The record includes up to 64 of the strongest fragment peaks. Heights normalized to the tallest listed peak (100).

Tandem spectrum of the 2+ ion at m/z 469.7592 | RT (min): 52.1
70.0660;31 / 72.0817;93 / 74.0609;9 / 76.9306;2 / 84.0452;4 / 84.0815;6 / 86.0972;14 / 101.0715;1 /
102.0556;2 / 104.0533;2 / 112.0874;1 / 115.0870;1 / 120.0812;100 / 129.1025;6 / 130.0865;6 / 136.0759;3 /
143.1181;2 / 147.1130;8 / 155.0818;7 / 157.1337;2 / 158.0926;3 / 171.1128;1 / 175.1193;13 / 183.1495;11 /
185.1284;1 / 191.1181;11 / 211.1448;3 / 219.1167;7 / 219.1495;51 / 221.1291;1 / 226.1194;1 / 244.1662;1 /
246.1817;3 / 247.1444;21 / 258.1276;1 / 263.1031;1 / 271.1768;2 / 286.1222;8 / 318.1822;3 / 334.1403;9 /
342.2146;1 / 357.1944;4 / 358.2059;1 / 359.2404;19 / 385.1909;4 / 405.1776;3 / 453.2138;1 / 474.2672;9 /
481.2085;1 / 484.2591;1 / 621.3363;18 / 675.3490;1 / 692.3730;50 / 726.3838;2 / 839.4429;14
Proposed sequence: VFAFDALR
Confidence: 0.99
Modified residues: none; Formula: C45H67N11O11; Precursor mass error: +1.8 ppm; Matched intensity: 74%; Bond coverage: 6 of 7; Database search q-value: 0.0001; Observed mass: 937.504 Da; Order not fixed by the main ion series: A6-L7
Interpreted peaks: 72.0817: imm. V | 86.0972: imm. L/I | 112.0874: imm. R-NH3 | 120.0812: imm. F | 157.1337: AL-CO internal | 158.0926: y1-NH3 | 175.1193: y1 | 185.1284: AL internal | 219.1495: a2 | 247.1444: b2 | 263.1031: FD internal | 271.1768: y2-NH3 | 318.1822: b3 | 334.1403: AFD internal | 342.2146: y3-NH3 | 359.2404: y3 | 405.1776: AFDA internal | 474.2672: y4 | 481.2085: FAFD internal | 621.3363: y5 | 675.3490: y6-NH3 | 692.3730: y6 | 839.4429: y7

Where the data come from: The digesting enzyme was trypsin. The method of fragmentation was HCD.